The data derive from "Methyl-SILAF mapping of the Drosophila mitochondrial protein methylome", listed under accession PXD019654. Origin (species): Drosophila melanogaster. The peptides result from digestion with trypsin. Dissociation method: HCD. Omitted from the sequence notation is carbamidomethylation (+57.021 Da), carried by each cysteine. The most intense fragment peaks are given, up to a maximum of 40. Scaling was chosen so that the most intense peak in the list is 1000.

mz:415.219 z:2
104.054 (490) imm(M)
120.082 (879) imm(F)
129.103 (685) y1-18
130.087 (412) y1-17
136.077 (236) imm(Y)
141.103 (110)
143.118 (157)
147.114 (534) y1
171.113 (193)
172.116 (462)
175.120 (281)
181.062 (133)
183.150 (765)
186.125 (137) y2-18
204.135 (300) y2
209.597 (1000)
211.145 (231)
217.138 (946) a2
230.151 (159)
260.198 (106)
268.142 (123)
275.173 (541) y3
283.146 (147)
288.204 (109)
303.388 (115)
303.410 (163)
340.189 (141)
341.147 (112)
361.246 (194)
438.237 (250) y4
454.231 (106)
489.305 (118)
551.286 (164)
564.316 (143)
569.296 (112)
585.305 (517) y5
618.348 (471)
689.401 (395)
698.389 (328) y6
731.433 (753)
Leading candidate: MLFYAGK
ID confidence: 0.99
Calculated monoisotopic mass: 828.4204 Da
Explained intensity: 47%
Bond coverage: 6 of 6
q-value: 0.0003
Precursor neutral mass: 828.423 Da
Residues the ladder does not order: none